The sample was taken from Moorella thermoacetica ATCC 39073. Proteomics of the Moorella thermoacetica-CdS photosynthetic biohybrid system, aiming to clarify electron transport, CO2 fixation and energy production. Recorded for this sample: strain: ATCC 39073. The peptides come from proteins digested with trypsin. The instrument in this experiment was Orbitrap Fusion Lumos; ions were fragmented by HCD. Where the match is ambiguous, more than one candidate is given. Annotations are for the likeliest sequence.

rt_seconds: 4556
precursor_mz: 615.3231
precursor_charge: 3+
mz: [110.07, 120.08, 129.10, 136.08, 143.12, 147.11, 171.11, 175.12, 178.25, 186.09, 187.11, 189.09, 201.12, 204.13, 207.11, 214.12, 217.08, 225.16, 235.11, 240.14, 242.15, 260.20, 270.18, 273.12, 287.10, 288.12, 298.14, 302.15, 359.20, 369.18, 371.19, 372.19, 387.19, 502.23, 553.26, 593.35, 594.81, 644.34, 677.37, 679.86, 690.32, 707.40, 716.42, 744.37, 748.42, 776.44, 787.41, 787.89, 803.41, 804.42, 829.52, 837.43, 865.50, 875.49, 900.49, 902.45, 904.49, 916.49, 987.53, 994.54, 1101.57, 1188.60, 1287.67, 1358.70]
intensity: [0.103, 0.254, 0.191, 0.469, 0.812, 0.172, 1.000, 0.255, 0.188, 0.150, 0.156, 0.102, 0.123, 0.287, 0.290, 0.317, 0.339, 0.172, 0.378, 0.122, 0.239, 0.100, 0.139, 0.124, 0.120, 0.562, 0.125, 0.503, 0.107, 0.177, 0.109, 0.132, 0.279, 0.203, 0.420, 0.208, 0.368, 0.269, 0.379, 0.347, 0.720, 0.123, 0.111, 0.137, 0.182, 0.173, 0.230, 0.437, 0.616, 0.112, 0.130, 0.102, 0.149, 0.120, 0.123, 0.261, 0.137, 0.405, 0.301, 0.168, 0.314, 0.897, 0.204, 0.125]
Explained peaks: 110.07 is immonium H, 129.10 is y(1)-H2O, 136.08 is immonium Y, 143.12 is a(2), 147.11 is y(1), 171.11 is b(2), 186.09 is int NA, 187.11 is y(2)-NH3, 189.09 is int SE-CO, 204.13 is y(2), 217.08 is int SE, 270.18 is b(3), 273.12 is int SNA, 288.12 is int SEA, 372.19 is int AVSN, 387.19 is int AVSE, 553.26 is y(5), 594.81 is y(11)++, 644.34 is y(12)++, 679.86 is y(13)++, 690.32 is y(6), 787.89 is y(15)++, 803.41 is y(7), 837.43 is y(16)++, 916.49 is y(8), 987.53 is y(9), 1101.57 is y(10), 1188.60 is y(11), 1287.67 is y(12), 1358.70 is y(13)
Putative peptide: VAVSEAVSNAIIHGYEGK
Probability: 0.99
Lower-ranked matches: nothing close
PTMs: none; Calculated monoisotopic mass: 1842.9476 Da; Error: -0.1 ppm; Intensity explained: 62%; Bond coverage: 13 of 17; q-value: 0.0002; Stretches of unproven order: V1-A2, S4-E5, G14-E16